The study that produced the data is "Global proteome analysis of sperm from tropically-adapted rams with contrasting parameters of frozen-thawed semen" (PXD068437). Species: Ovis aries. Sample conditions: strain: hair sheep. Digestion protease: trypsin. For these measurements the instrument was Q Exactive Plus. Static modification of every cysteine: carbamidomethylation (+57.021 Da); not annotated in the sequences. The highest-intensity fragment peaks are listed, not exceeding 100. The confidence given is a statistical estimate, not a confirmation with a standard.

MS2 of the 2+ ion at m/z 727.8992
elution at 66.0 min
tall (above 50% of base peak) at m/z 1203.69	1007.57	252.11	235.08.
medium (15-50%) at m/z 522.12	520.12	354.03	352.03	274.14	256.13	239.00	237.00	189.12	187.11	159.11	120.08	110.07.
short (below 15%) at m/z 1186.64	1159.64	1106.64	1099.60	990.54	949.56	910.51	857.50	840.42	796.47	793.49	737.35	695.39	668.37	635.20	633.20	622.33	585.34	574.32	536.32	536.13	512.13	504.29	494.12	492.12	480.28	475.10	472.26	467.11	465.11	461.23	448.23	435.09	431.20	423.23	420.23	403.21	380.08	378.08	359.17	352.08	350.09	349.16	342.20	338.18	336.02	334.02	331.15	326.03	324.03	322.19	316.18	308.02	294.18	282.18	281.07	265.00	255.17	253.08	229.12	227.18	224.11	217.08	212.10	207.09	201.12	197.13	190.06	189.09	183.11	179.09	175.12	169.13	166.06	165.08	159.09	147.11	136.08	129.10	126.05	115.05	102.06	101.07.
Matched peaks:
y1 +R	175.12
y2 +F	322.19
y3 +T	423.23
y4 +L	536.32
y6 +FL	796.47
y7 +N	910.51
y8 +P	1007.57
y8^2+	504.29
y9 +V	1106.64
y10 +P	1203.69
b2 +NH	252.11
b3 +P	349.16
b4 +V	448.23
y8-NH3	990.54
b2-NH3	235.08
b3-H2O	331.15
b4-NH3	431.20
a2	224.11
a4	420.23
internal PV-CO	169.13
internal PV	197.13
internal PN	212.10
internal LL	227.18
internal PVP	294.18
internal PNF	359.17
internal PNFLL	585.34
internal PVPNFL	668.37
immonium H	110.07
immonium F	120.08
Best hit: NHPVPNFLLTFR
Confidence: almost certain
Next best: none close
Molecular formula: C69H103N19O16; Calculated mass: 1453.7830 Da; Cleavages seen: 9 of 11; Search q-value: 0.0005; Protein: CUB domain-containing protein (JEQ12_011725, A0A836CSK9); Specificity: one end was not made by the enzyme; Residues the ladder does not order: N1-H2, F7-L8